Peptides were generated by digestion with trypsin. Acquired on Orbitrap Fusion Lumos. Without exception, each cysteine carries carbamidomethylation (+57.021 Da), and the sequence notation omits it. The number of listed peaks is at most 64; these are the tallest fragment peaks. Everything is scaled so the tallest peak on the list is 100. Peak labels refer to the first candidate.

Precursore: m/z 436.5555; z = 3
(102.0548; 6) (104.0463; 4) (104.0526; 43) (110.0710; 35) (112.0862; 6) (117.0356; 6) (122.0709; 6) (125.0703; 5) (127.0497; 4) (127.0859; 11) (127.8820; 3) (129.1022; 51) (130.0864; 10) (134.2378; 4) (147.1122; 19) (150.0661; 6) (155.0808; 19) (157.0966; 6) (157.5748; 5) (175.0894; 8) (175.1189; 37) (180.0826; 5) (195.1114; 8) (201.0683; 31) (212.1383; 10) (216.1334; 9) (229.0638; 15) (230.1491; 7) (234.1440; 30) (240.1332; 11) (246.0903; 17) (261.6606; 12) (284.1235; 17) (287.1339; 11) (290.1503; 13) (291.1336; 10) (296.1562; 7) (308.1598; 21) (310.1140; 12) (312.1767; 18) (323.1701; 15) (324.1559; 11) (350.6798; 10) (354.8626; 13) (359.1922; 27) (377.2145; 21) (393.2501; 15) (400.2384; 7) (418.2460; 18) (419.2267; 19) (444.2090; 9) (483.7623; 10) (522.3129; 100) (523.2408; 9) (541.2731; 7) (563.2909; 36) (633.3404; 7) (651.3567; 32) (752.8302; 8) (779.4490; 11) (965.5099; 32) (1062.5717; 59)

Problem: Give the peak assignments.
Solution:
mz,ion
102.05,immonium E
104.05,immonium M
110.07,immonium H
112.09,immonium R-17
127.09,int PG-28
155.08,int PG
175.12,y1
229.06,b2-17
246.09,b2
261.66,y4^2+
284.12,int PGE
312.18,y2
354.86,y9^3+
444.21,int GEKE
522.31,y4
633.34,y5-18
651.36,y5
779.45,y6
965.51,y8
1062.57,y9

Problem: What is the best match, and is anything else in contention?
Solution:
  MNPGEKEPIHR, 99%